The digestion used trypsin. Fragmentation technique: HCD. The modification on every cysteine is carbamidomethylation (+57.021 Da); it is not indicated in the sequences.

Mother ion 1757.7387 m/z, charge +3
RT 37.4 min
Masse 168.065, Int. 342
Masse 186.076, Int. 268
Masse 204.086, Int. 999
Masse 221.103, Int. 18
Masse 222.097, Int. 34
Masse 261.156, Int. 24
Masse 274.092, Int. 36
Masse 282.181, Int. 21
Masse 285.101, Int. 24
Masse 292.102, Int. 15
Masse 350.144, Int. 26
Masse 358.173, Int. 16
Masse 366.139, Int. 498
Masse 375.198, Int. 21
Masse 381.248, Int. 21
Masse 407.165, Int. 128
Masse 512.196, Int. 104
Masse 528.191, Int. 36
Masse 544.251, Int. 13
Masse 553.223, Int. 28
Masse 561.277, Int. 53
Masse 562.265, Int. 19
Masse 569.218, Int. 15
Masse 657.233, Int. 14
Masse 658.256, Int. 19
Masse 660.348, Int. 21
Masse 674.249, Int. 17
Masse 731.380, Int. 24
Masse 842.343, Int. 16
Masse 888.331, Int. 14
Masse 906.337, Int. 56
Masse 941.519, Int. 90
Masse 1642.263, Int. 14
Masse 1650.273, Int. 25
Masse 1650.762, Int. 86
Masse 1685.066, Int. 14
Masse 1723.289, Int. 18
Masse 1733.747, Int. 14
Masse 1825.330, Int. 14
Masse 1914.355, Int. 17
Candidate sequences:
1. M[Oxidation]HYDQSQPPYYNVTAMNVPIAVWNGGK with an N-glycan of about 2175 Da, composition not settled (high, 90%)
Interpreted peaks: 168.065 HexNAc-2H2O oxonium; 186.076 HexNAc-H2O oxonium; 204.086 HexNAc oxonium; 221.103 b2-CH4SO; 261.156 y3; 282.181 internal PIA; 285.101 b2; 358.173 y4-NH3; 366.139 HexHexNAc oxonium; 375.198 y4; 381.248 internal VPIA; 512.196 HexHexNAcFuc oxonium; 528.191 Hex2HexNAc oxonium; 544.251 y5-NH3; 561.277 y5; 660.348 y6; 731.380 y7; 842.343 b7-CH4SO; 888.331 b7-H2O; 906.337 b7; 941.519 y9; 1650.273 Y1++; 1650.762 Y1++ isotope; 1723.289 Y1+Fuc++